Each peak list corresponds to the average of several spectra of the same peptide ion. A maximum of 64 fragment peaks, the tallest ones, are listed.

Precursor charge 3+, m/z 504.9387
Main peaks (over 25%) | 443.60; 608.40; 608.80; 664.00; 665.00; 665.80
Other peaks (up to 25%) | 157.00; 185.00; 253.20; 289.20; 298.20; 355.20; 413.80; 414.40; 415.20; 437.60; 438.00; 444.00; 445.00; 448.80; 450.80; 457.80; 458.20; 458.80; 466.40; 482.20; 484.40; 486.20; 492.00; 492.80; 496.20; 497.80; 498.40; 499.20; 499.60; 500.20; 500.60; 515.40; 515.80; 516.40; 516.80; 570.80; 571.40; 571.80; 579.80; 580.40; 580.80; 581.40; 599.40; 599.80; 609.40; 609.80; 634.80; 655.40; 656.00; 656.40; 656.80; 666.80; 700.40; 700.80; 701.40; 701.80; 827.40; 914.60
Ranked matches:
- IALGEDSPAIKENR - 0.99
Modifications: none
Molecular formula: C64H109N19O23
Calculated monoisotopic mass: 1511.7944 Da
Matched intensity: 49%
Bonds covered: 7 of 13
Interpreted peaks: 185.00 is b2, 289.20 is y2, 298.20 is b3, 443.60 is y12(3+), 457.80 is y8(2+), 515.40 is y9(2+), 579.80 is y10(2+), 599.40 is b6, 608.40 is y11(2+), 665.00 is y12(2+), 700.40 is y13(2+)

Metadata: The sample material stems from Danio rerio. Fragmentation: CID. Fragments were measured at unit resolution, so match them within 0.5 m/z.